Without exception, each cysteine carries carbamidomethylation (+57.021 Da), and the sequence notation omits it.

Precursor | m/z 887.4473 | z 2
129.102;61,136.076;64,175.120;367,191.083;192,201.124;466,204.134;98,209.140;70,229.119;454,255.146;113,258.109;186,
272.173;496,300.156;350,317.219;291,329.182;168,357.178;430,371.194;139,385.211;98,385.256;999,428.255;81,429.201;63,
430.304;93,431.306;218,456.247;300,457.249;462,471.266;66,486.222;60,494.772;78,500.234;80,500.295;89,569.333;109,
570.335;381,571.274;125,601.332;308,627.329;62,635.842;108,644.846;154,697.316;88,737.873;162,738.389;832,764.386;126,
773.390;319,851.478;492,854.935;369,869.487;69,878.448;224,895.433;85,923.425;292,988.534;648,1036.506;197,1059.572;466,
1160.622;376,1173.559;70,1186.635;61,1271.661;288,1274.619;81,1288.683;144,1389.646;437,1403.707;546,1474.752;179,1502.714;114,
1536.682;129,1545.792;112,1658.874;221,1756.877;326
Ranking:
#1 DIAADQTAHLHTDIPR	99%
Mods: none; Error: -0.3 ppm; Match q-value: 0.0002; Precursor neutral mass: 1772.880 Da; Order not fixed by the main ion series: none
Ion assignments:
y3: 385.256
y6: 738.389
y8: 988.534
y12: 1403.707
y2: 272.173
y7: 851.478
a2: 201.124
y9: 1059.572
b2: 229.119
b13: 1389.646
y10: 1160.622
y1: 175.120
b3: 300.156
y14^2: 773.390
y5: 601.332
b9: 923.425
y11-NH3: 1271.661
precursor-H2O^2: 878.448
y15: 1658.874
b10: 1036.506
AAD internal: 258.109
y13: 1474.752
y13^2: 737.873
y11^2: 644.846
y11: 1288.683
b4: 371.194
y14-H2O^2: 764.386
b14: 1502.714
y2-NH3: 255.146
y14: 1545.792
y11-H2O^2: 635.842
b7-H2O: 697.316
a9: 895.433
b12: 1274.619
y8^2: 494.772
b11: 1173.559
b5: 486.222

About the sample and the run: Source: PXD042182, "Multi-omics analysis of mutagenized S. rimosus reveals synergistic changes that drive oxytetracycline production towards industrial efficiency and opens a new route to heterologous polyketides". The sample was sourced from Streptomyces rimosus subsp. rimosus. The sample: material: cells. Peptides were produced with trypsin as the protease. Instrument = Q Exactive HF. Where isotope peaks gave a fragment's charge, it was converted to its singly charged m/z.